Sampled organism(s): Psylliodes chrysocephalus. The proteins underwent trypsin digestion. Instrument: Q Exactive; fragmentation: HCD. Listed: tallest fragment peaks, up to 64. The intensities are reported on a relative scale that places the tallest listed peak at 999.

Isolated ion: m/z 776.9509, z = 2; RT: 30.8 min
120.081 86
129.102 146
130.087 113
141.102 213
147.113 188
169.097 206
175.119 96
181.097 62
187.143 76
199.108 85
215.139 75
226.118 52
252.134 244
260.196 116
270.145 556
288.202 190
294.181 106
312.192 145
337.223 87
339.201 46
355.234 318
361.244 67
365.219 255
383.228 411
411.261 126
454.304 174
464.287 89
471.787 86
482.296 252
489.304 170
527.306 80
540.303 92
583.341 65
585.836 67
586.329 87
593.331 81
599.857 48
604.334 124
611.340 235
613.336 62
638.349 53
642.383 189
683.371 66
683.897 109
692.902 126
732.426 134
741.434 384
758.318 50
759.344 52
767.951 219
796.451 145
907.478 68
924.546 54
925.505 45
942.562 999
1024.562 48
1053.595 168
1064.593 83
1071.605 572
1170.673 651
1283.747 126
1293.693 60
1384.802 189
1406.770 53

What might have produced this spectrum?
APTIVEPLKDQTIK (very high)

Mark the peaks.
129.102 (y1-H2O+); 130.087 (y1-NH3+); 141.102 (a2+); 147.113 (y1+); 169.097 (b2+); 181.097 (internal PT-H2O); 187.143 (internal TI-CO); 199.108 (internal PT); 215.139 (internal TI); 252.134 (b3-H2O+); 260.196 (y2+); 270.145 (b3+); 294.181 (internal PTI-H2O); 312.192 (internal PTI); 355.234 (a4+); 361.244 (y3+); 365.219 (b4-H2O+); 383.228 (b4+); 411.261 (internal PTIV); 454.304 (a5+); 464.287 (b5-H2O+); 471.787 (y8++); 482.296 (b5+); 489.304 (y4+); 527.306 (y9-H2O++); 540.303 (internal PTIVE); 583.341 (a6+); 585.836 (y10++); 593.331 (b6-H2O+); 604.334 (y5+); 611.340 (b6+); 638.349 (b12-H2O++); 642.383 (y11++); 683.371 (internal PLKDQT); 683.897 (y12-H2O++); 692.902 (y12++); 732.426 (y6+); 741.434 (y13++); 767.951 (p-H2O++); 924.546 (y8-H2O+); 942.562 (y8+); 1053.595 (y9-H2O+); 1064.593 (b10+); 1071.605 (y9+); 1170.673 (y10+); 1283.747 (y11+); 1293.693 (b12+); 1384.802 (y12+); 1406.770 (b13+)

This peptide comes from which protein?
Titin (PSYICH_LOCUS13344, A0A9P0D1M7), residues 4626 to 4639.

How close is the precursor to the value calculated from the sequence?
Against the calculated m/z of 776.9509, the error is 0.0 ppm.

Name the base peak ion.
The peak at m/z 942.562 comes from y8+, that is, the last 8 residues (PLKDQTIK), charge 1+.

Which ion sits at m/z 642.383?
m/z 642.383 represents y11++, namely the last 11 residues (IVEPLKDQTIK), charge 2+.